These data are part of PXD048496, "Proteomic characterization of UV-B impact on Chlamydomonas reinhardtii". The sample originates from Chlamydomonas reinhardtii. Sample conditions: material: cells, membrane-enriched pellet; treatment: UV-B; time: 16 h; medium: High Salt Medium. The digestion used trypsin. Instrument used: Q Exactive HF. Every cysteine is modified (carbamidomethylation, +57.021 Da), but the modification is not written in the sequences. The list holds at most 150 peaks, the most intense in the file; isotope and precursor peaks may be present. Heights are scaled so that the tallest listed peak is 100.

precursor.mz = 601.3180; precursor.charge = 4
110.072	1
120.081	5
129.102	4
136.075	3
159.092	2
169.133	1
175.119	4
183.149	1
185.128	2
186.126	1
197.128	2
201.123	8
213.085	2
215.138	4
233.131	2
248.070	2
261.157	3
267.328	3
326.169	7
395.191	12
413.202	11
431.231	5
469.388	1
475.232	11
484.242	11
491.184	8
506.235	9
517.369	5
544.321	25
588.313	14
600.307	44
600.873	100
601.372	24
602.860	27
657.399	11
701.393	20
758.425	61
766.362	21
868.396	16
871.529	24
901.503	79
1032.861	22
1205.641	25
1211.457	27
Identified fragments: imm(H) 110.072; y_1 175.119; b_2 248.070; int. DPL 326.169; y_3 431.231; b_4 475.232; int. PGVHD 506.235; y_4 544.321; y_5 657.399; b_14++ 766.362; y_7 871.529
Proposed peptides:
1) SCKVPGVHDPLDPELTILQQR 0.90
Calculated mass: 2401.2424 Da | Precursor error: +0.2 ppm | Intensity explained: 18% | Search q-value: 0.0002 | Protein: LciB (Pmp1, Q0ZAI6) | Organism: Chlamydomonas reinhardtii | Observed mass: 2401.243 Da | Residues whose order the peaks leave open: S1-C2, K3-V4, P5-E14, L15-T16